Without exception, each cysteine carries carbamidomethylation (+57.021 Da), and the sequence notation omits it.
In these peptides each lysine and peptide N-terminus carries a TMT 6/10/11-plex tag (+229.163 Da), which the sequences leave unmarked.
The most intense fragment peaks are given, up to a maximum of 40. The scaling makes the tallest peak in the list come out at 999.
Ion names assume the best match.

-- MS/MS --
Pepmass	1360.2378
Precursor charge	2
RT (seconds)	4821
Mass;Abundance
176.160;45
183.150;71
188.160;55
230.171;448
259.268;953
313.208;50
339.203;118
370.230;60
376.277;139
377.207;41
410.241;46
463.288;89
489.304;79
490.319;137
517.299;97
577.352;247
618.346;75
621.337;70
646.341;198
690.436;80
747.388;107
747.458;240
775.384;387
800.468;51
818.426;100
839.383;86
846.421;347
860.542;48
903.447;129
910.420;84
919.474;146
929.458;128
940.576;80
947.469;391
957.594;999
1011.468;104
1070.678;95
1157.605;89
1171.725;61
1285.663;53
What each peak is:
y1 +K: 376.28
y2 +N: 490.32
y3 +S: 577.35
y4 +L: 690.44
y5 +G: 747.46
y6 +L: 860.54
y7 +P: 957.59
y8 +I: 1070.68
y9 +T: 1171.73
b1 +M(ox): 377.21
b5: 839.38
b6 +A: 910.42
b7 +T: 1011.47
y7-17: 940.58
b2-64: 370.23
b3-64: 517.30
b4-64: 646.34
b5-64: 775.38
b6-64: 846.42
b7-64: 947.47
b9-64: 1157.61
b10-64: 1285.66
int(PIQ): 339.20
int(PIQA): 410.24
whole tag: 230.17
Best hit: M(ox)GFEEATPIQAQTIPLGLSNK
Estimated confidence: almost certain, 99%
Modifications: oxidation on M1; Calculated monoisotopic mass: 2718.4668 Da; Matched intensity: 69%; Backbone bonds with an ion: 13 of 20; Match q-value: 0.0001; Source protein: DEAD-box ATP-dependent RNA helicase CshA (cshA, P96614); Residues: 21-41; Protein's organism: Bacillus subtilis; Precursor neutral mass: 2718.461 Da; Order taken from the database: G2-E5, P8-Q12

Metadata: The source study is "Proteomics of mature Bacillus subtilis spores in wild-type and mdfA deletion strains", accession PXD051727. This sample is of Bacillus subtilis PY79 origin. Recorded for this sample: strain: PY79; material: mature spores; extract: high pH reversed-phase peptide fraction; fraction: 5. Proteolytic enzyme: trypsin. The mass spectrometer used for acquisition was Orbitrap Fusion.